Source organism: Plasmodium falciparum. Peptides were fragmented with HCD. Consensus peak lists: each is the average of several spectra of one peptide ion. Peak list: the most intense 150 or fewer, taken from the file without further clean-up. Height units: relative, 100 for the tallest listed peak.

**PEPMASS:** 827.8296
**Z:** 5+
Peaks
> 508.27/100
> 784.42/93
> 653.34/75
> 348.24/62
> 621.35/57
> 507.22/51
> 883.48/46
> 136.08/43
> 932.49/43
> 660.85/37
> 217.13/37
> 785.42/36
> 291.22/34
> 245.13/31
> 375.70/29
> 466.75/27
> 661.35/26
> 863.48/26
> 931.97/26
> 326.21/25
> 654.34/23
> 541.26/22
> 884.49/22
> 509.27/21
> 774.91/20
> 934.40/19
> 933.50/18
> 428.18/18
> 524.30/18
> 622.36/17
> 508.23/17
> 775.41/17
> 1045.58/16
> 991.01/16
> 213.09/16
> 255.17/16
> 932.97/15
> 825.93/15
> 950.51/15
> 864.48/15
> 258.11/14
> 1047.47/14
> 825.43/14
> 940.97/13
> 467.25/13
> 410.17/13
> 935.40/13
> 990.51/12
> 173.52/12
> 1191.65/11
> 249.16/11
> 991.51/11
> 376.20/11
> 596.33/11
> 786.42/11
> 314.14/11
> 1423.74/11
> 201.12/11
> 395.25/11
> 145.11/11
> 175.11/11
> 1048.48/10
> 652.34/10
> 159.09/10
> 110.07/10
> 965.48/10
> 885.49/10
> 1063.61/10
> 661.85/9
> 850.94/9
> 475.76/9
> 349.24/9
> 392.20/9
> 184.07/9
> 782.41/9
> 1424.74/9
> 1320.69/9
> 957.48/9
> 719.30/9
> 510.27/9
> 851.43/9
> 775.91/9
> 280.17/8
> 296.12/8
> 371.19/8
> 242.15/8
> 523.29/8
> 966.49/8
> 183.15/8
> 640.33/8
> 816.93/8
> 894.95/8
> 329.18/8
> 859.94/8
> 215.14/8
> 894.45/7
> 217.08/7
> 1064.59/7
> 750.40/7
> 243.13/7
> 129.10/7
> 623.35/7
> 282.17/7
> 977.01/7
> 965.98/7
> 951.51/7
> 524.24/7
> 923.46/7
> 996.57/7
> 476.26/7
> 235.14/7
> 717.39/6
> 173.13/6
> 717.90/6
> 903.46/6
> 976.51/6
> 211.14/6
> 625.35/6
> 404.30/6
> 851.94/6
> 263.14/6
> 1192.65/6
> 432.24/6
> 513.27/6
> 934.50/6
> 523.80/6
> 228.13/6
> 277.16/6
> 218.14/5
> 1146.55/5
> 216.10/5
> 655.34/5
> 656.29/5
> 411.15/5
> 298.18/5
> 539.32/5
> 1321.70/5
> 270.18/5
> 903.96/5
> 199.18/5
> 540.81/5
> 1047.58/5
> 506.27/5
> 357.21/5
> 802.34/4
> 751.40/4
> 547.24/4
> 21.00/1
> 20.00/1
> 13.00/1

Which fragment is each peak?
110.07	H immonium
136.08	Y immonium
145.11	whole tag
173.13	int(LS-CO)
183.15	int(PL-CO)
201.12	int(LS)
211.14	int(PL)
213.09	int(DP)
215.14	int(LE-CO)
216.10	int(TN)
217.08	int(DT)
217.13	int(PF-CO)
218.14	int(PF-CO) isotope
228.13	int(NI)
235.14	int(VY-CO)
242.15	int(LQ)
243.13	int(LE)
245.13	int(PF)
249.16	int(YL-CO)
258.11	int(QE)
263.14	int(VY)
270.18	int(GVL)
277.16	int(YL)
280.17	int(PLS-H2O)
282.17	b1
291.22	y1
296.12	int(PDT-H2O)
298.18	int(PLS)
314.14	int(PDT)
329.18	int(SLQ)
348.24	y2
349.24	y2 isotope
357.21	int(SGVL)
371.19	int(LQE)
375.70	b5²⁺
376.20	b5²⁺ isotope
392.20	int(PFF)
395.25	b2
410.17	int(FFD)
428.18	int(PDTN)
432.24	b6²⁺
466.75	b7-H2O²⁺
467.25	b7-H2O²⁺ isotope
475.76	b7²⁺
476.26	b7²⁺ isotope
507.22	int(PFFD)
508.23	int(PFFD) isotope
508.27	y3
509.27	y3 isotope
510.27	y3 2nd isotope
523.29	b8-H2O²⁺
523.80	b8-H2O²⁺ isotope
524.30	b3
539.32	int(PLSLQ)
541.26	int(PDTNI)
596.33	b9²⁺
621.35	y4
622.36	y4 isotope
623.35	y4 2nd isotope
625.35	a4
640.33	int(PDTNIV)
652.34	b10-NH3²⁺
653.34	b4
654.34	b4 isotope
655.34	b4 2nd isotope
660.85	b10²⁺
661.35	b10²⁺ isotope
661.85	b10²⁺ 2nd isotope
717.39	b11²⁺
717.90	b11²⁺ isotope
719.30	int(PFFDPD)
750.40	b5
751.40	b5 isotope
774.91	b12²⁺
775.41	b12²⁺ isotope
775.91	b12²⁺ 2nd isotope
784.42	y5
785.42	y5 isotope
786.42	y5 2nd isotope
825.43	b13²⁺
825.93	b13²⁺ isotope
859.94	b14-H2O²⁺
863.48	b6
864.48	b6 isotope
883.48	y6
884.49	y6 isotope
885.49	y6 2nd isotope
903.46	b15-H2O²⁺
903.96	b15-H2O²⁺ isotope
931.97	b16-H2O²⁺
940.97	b16²⁺
950.51	b7
951.51	b7 isotope
965.48	y15²⁺
965.98	y15²⁺ isotope
966.49	y15²⁺ 2nd isotope
990.51	b17²⁺
991.01	b17²⁺ isotope
991.51	b17²⁺ 2nd isotope
996.57	y7
1045.58	b8-H2O
1191.65	b9
1192.65	b9 isotope
1320.69	b10
1321.70	b10 isotope
1423.74	y11
1424.74	y11 isotope

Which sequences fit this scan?
[iTRAQ4plex]-HLEEPLSLQELDTSSGVLLPFFDPDTNIVYLC[Carbamidomethyl]GK[iTRAQ4plex], probability 0.99

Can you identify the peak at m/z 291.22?
At m/z 291.22 the ion is y1, which denotes the last residue (K), charge 1+.

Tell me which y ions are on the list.
y1, y2, y3, y4, y5, y6, y7, y11 and y15.

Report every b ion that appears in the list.
b1, b2, b3, b4, b5, b6, b7, b9, b10, b11, b12, b13, b16 and b17.